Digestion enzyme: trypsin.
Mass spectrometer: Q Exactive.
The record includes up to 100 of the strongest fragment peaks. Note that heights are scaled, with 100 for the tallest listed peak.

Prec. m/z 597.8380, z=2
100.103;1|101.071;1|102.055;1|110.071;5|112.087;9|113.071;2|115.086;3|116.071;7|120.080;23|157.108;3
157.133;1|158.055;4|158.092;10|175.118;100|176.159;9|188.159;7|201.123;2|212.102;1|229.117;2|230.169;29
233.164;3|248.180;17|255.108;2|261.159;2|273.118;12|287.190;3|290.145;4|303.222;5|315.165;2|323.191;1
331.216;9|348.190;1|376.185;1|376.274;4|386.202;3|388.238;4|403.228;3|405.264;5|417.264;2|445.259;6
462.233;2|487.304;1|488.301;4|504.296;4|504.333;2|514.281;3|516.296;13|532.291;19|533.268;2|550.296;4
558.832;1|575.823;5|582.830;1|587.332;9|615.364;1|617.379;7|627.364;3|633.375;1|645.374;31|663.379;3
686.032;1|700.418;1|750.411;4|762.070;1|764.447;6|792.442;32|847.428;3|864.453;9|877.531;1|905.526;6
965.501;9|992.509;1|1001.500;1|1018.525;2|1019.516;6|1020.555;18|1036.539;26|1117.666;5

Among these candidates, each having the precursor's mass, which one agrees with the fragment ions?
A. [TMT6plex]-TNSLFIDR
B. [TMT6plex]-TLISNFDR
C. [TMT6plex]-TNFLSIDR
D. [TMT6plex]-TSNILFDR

A. Ion types: b and y; matched: 14 for A, 7 for B, 10 for C and 10 for D.

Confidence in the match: 0.99
Assigned peaks: 112.087 imm(R-NH3) | 120.080 imm(F) | 157.108 y1-H2O | 158.092 y1-NH3 | 175.118 y1 | 201.123 internal-SL | 229.117 internal-ID | 230.169 tag ion | 233.164 internal-LF-CO | 261.159 internal-LF | 273.118 y2-NH3 | 290.145 y2 | 303.222 a1 | 315.165 internal-NSL | 323.191 y5-H2O(2+) | 331.216 b1 | 348.190 internal-SLF | 376.185 internal-FID | 386.202 y3-NH3 | 403.228 y3 | 417.264 a2 | 445.259 b2 | 462.233 internal-NSLF | 504.296 a3 | 514.281 b3-H2O | 532.291 b3 | 533.268 y4-NH3 | 550.296 y4 | 617.379 a4 | 627.364 b4-H2O | 645.374 b4 | 663.379 y5 | 750.411 y6 | 764.447 a5 | 792.442 b5 | 847.428 y7-NH3 | 864.453 y7 | 877.531 a6 | 905.526 b6 | 1020.555 b7